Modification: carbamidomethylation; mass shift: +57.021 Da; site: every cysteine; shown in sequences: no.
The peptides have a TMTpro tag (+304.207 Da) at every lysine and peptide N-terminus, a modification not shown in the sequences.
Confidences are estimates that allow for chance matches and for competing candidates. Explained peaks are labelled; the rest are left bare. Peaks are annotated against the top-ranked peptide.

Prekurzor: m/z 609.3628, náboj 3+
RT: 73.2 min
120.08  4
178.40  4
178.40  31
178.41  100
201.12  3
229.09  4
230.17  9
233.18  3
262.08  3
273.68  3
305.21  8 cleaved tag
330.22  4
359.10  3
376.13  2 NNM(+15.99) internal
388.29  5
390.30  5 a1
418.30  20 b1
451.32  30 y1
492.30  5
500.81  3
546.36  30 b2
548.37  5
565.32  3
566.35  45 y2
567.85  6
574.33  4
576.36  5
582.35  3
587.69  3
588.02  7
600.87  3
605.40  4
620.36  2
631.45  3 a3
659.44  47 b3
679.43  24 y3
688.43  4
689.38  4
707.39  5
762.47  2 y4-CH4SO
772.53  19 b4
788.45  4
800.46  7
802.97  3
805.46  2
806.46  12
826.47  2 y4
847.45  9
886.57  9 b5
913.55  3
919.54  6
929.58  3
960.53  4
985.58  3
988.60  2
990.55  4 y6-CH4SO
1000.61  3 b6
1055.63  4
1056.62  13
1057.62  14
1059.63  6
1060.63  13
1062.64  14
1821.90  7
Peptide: IQLINNM(+15.99)LDK, very high, 99%
Error: +2.0 ppm
Intensity explained: 40%
Cleavages seen: 9 of 9
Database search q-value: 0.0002
Measured neutral mass: 1825.067 Da
Stretches of unproven order: none

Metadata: Sampled organism(s): Homo sapiens. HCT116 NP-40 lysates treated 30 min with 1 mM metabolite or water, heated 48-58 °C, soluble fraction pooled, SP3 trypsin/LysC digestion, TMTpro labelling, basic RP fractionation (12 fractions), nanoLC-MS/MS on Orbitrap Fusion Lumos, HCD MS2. Proteolysis was carried out with trypsin. Which instrument and fragmentation? Orbitrap Fusion Lumos and HCD.